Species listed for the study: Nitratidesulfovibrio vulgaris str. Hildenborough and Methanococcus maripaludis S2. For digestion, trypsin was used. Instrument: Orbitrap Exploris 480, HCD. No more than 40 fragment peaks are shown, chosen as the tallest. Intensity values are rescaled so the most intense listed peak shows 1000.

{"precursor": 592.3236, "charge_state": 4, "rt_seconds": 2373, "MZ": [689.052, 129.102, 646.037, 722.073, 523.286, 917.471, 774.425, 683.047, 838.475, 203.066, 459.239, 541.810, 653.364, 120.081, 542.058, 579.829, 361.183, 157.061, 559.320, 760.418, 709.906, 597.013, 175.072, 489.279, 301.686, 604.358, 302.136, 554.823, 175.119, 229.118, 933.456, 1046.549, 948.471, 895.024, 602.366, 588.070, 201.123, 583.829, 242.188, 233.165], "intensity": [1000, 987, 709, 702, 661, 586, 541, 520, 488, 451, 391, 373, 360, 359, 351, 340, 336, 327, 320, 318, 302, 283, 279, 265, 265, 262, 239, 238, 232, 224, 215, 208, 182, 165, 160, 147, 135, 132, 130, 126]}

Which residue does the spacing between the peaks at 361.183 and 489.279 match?
The distance between the peaks is 128.096, which fits the residue mass of lysine (K), 128.095.

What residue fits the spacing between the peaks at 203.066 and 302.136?
The match is valine (V): gap 99.070, residue mass 99.068.

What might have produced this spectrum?
SDVEFLKELFLKGEELKADR - very high

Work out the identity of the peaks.
689.052 [y17(3+)], 646.037 [y16(3+)], 722.073 [y18(3+)], 523.286 [y9(2+)], 917.471 [y8], 774.425 [y13(2+)], 838.475 [y14(2+)], 203.066 [b2], 459.239 [y8(2+)], 541.810 [y18(4+)], 653.364 [y11(2+)], 120.081 [imm. F], 542.058 [y18(4+) 13C], 579.829 [y10(2+)], 361.183 [y3], 559.320 [y14(3+)], 760.418 [y19(3+)], 709.906 [y12(2+)], 597.013 [y15(3+)], 175.072 [a2], 489.279 [y4], 301.686 [y5(2+)], 302.136 [b3], 175.119 [y1], 229.118 [int(VE)], 948.471 [b8], 895.024 [y15(2+)], 602.366 [y5], 588.070 [p-NH3(4+)], 201.123 [int(VE-CO)], 242.188 [int(LK)]